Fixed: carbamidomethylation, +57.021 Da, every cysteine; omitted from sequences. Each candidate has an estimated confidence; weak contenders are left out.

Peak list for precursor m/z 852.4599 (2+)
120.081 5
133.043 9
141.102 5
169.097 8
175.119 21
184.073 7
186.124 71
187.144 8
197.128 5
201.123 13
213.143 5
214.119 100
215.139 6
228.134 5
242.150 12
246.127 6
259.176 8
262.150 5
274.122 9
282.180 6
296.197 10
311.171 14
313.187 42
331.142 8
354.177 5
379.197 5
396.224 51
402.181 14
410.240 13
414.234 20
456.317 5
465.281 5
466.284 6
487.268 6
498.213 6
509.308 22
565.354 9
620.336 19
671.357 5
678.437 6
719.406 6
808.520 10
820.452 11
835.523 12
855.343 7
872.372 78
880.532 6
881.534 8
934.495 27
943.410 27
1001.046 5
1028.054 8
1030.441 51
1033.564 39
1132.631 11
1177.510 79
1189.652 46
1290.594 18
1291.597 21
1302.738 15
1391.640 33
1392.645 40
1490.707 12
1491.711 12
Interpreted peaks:
imm(C(cam)): 133.043
y1: 175.119
b3: 242.150
y2: 262.150
b4: 402.181
y6: 620.336
b7: 671.357
y7: 719.406
y8: 820.452
y9: 934.495
y10: 1033.564
y11: 1132.631
y12: 1189.652
y13: 1302.738
Putative peptide: GALCLGVVNTVGSTISR
Confidence: 99%
PTMs: only the fixed ones
Molecular formula: C71H126N22O24S
Calculated mass: 1702.9036 Da
Precursor error: +1.0 ppm
Matched intensity: 21%
Protein match: glutamine--fructose-6-phosphate transaminase (isomerizing) (A0A0F7SME7)
Observed mass: 1702.905 Da
Residues the ladder does not order: G1-L3, G12-I15

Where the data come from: The analysed material came from Phaffia rhodozyma. Proteins were extracted from 12 h cultures in urea buffer, alkylated with iodoacetamide, digested with trypsin and desalted on C18. K-ε-GG peptides were enriched by antibody. Analysis used nanoLC C18 on a Q Exactive HF-X in positive mode, DDA top20 with HCD. The digesting enzyme was trypsin. Tandem mass spectra were obtained on Q Exactive HF-X by means of HCD fragmentation.